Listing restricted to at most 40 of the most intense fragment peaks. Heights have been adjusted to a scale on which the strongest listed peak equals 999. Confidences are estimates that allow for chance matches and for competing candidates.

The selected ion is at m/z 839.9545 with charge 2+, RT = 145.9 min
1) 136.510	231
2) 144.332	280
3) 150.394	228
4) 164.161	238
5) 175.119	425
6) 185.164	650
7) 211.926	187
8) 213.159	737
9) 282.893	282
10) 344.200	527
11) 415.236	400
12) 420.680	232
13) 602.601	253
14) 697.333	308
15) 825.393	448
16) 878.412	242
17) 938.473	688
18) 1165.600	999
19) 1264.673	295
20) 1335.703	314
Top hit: VIMAVNILQDMLYR
Match confidence: 0.99
Molecular formula: C75H127N19O20S2
Calculated mass: 1677.8946 Da
Error: -0.1 ppm
Explained intensity: 73%
Cleavages seen: 8 of 13
Protein: Proteasome subunit beta (LOC115579010, A0A671XE49)
Position in protein: 117-130
Neutral mass: 1677.894 Da
Order taken from the database: V1-I2, N6-I7, D10-Y13
Assignments: 175.119 [y1]; 185.164 [a2]; 213.159 [b2]; 344.200 [b3]; 415.236 [b4]; 697.333 [y5]; 825.393 [y6]; 938.473 [y7]; 1165.600 [y9]; 1264.673 [y10]; 1335.703 [y11]

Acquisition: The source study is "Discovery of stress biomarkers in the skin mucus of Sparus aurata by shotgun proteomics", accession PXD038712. Species sampled: Sparus aurata. The sample was digested using trypsin. The instrument in this experiment was Q Exactive.